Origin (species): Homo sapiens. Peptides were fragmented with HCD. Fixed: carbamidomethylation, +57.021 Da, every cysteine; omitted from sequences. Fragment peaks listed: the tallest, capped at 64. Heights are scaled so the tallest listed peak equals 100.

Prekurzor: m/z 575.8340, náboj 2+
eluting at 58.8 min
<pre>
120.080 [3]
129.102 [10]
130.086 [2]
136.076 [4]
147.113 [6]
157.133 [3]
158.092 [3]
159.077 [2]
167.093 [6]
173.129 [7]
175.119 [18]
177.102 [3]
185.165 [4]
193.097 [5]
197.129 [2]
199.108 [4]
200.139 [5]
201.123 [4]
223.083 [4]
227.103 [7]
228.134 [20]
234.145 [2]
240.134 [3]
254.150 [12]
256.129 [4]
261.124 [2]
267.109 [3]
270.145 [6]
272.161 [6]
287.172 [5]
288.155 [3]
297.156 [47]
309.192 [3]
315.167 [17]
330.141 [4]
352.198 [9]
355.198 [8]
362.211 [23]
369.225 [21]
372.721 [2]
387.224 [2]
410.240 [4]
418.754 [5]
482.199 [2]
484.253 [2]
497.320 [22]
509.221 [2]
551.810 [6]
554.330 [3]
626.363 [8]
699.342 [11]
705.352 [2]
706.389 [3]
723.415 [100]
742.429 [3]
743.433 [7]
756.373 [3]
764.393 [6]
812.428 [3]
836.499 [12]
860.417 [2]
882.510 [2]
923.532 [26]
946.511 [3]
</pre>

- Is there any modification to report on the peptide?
  Yes, carbamylation on the N-terminus.

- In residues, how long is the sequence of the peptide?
  It contains 10 residues.

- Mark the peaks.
  723.42 -> y6; 297.16 -> b3-H2O; 923.53 -> y8; 362.21 -> y6^2+; 497.32 -> y4; 369.23 -> y3; 228.13 -> b2; 175.12 -> y1; 315.17 -> b3; 836.50 -> y7; 352.20 -> y3-NH3; 355.20 -> PEK internal; 626.36 -> y5; 173.13 -> LS-CO internal; 227.10 -> PE internal; 287.17 -> a3; 418.75 -> y7^2+; 200.14 -> a2; 410.24 -> b4-H2O; 199.11 -> PE-CO internal; 201.12 -> LS internal; 706.39 -> y6-NH3; 158.09 -> y1-NH3

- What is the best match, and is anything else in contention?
  - (+43.01)-ALSLPEKPPR (very strong)

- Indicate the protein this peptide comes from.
  Kelch repeat and BTB domain-containing protein 11 (KBTBD11, O94819), residues 608 to 617.

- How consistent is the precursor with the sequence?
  +2.5 ppm, based on a calculated m/z of 575.8326.

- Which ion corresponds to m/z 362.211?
  The peak at m/z 362.211 is assigned to y6^2+, which represents the last 6 residues (PEKPPR), charge 2+.

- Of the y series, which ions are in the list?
  y1, y3, y4, y5, y6, y7 and y8.